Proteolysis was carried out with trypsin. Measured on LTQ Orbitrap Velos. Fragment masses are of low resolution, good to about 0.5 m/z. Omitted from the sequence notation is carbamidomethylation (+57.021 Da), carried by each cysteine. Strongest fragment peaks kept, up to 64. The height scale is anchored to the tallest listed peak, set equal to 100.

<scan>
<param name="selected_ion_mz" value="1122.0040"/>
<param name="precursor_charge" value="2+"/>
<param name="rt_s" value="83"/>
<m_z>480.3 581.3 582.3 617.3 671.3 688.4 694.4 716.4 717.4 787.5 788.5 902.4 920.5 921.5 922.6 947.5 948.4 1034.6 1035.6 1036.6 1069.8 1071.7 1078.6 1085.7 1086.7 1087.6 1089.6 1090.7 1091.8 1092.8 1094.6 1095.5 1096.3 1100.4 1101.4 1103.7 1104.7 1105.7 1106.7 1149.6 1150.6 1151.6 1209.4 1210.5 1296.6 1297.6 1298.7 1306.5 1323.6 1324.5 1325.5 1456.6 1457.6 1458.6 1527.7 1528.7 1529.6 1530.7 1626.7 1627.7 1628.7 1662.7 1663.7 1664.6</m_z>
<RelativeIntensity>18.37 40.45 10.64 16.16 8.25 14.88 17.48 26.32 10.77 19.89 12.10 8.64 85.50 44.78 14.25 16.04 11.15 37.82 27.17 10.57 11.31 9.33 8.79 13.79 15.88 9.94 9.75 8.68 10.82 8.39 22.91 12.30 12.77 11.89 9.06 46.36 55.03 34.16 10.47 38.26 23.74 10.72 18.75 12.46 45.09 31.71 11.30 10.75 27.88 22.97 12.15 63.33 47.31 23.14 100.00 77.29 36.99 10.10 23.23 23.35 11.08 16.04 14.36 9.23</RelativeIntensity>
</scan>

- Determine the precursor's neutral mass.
  Evaluating 2 × (m/z − 1.00728) gives 2241.993 Da.

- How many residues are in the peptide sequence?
  19 amino acid residues.

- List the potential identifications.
  VCDELVACFDNPELTFSAR 99%

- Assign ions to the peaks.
    480.3 y4
  581.3 y5
  582.3 y5 isotope
  617.3 b5
  688.4 a6
  694.4 y6
  716.4 b6
  717.4 b6 isotope
  787.5 b7
  788.5 b7 isotope
  920.5 y8
  921.5 y8 isotope
  947.5 b8
  948.4 b8 isotope
  1034.6 y9
  1035.6 y9 isotope
  1094.6 b9
  1095.5 b9 isotope
  1149.6 y10
  1150.6 y10 isotope
  1209.4 b10
  1210.5 b10 isotope
  1296.6 y11
  1297.6 y11 isotope
  1306.5 b11-NH3
  1323.6 b11
  1324.5 b11 isotope
  1456.6 y12
  1457.6 y12 isotope
  1527.7 y13
  1528.7 y13 isotope
  1626.7 y14
  1627.7 y14 isotope
  1662.7 b14
  1663.7 b14 isotope

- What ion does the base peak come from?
  Ion y13 is the peak at m/z 1527.7: the last 13 residues (ACFDNPELTFSAR), charge 1+.

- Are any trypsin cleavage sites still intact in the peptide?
  There are none.

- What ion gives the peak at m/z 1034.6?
  What appears at m/z 1034.6 is y9, namely the last 9 residues (NPELTFSAR), charge 1+.